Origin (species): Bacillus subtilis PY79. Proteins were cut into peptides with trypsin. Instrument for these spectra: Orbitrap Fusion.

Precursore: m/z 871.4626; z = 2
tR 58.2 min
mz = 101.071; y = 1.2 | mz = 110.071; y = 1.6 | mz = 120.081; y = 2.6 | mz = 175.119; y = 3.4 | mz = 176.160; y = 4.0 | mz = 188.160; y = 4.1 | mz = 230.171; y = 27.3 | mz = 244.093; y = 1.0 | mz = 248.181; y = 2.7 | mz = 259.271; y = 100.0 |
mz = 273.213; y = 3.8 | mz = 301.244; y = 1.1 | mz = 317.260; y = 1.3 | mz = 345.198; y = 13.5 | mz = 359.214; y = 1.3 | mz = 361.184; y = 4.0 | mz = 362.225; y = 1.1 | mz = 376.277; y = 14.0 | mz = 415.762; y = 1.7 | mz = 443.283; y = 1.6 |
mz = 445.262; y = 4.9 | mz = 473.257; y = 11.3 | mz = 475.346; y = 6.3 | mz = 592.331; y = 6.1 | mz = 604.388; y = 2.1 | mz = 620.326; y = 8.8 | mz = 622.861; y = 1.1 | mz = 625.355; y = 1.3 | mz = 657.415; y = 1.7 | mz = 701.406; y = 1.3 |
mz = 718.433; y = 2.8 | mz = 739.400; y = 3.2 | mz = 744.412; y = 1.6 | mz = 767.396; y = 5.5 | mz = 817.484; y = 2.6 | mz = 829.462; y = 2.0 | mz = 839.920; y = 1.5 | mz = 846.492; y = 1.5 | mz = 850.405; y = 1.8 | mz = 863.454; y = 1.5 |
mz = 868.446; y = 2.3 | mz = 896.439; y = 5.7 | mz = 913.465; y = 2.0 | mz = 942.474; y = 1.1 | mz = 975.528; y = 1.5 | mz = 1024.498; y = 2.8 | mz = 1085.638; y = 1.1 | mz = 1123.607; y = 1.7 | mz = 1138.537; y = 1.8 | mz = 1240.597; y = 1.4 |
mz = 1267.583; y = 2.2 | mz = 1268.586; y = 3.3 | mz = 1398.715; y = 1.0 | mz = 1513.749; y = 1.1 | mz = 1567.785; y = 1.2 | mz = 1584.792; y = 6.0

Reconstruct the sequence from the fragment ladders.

The neutral mass of the precursor (m/z 871.4626, 2+) is 1740.911 Da.

Take water plus a proton (19.018) as the start and read the y series from the C-terminus:
y1 376.277: +357.259 = K(+229.16)
y2 475.346: +99.069 = V
y3 604.388: +129.042 = E
y4 718.433: +114.045 = N
y5 846.492: +128.059 = Q
y6 975.528: +129.036 = E
How far from the last y ion to MH+? 766.39 = a stretch of undetermined residues

The b ions, taken from the N-terminus, build up from a proton (1.007):
b1 345.198: +344.191 = D with the terminal +229.16
b2 473.257: +128.059 = Q
b3 620.326: +147.069 = F
b4 767.396: +147.070 = F
b5 896.439: +129.043 = E
b6 1024.498: +128.059 = Q
b7 1138.537: +114.039 = N
b8 1267.583: +129.046 = E
Delta mass, final b ion to full peptide (MH+ minus water): 456.32 = possibly K(+229.16) + V (order not shown)

Sequence matched: (tmt)-DQFFEQNEVK(tmt) (theoretical mass 1740.909 Da).

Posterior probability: 99%
Labelled peaks:
101.071 imm Q
120.081 imm F
230.171 whole tag
345.198 b1
376.277 y1
445.262 a2
473.257 b2
475.346 y2
592.331 a3
604.388 y3
620.326 b3
701.406 y4-NH3
718.433 y4
739.400 a4
767.396 b4
829.462 y5-NH3
846.492 y5
868.446 a5
896.439 b5
975.528 y6
1024.498 b6
1138.537 b7
1267.583 b8
1268.586 b8 isotope